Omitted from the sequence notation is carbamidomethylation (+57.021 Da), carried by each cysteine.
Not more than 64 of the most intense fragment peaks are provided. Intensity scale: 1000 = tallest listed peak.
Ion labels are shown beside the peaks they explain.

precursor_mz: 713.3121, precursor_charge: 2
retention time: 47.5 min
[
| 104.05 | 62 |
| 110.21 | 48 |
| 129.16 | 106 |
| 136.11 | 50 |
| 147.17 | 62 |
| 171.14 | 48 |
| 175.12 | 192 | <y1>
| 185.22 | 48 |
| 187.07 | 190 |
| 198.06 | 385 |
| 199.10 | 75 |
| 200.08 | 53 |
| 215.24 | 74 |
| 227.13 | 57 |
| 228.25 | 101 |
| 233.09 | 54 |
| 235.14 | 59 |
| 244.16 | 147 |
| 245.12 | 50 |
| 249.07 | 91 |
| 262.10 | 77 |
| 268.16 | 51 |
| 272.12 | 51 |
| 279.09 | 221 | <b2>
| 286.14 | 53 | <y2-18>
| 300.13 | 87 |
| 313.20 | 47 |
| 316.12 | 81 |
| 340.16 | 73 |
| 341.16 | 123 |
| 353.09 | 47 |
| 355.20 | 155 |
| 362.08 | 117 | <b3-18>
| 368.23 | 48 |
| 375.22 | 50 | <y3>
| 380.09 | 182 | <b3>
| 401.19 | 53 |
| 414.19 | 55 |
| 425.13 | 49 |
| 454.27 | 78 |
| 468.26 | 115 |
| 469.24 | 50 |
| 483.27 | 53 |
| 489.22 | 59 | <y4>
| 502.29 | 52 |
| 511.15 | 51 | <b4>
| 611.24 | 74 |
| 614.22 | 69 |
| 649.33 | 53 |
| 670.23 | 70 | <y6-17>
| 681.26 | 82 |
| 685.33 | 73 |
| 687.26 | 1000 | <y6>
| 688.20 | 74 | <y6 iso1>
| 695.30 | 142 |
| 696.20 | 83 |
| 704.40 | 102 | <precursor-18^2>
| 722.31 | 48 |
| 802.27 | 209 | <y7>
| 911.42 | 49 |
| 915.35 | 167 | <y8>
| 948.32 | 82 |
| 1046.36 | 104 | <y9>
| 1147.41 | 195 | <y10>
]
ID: MM(ox)TMLDPTNAER
Assignment confidence: moderate, 65%
Close rivals: M(ox)MTMLDPTNAER (very weak, 30%)
The fragments leave the site open.

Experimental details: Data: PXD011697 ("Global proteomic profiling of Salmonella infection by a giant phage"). The sample originates from Salmonella phage SPN3US. The sample: material: cells; medium: M9CA medium with glucose. Peptides were produced with trypsin as the protease. Spectrometer: Orbitrap Fusion Lumos. Expect fragment mass errors of up to 0.5 m/z.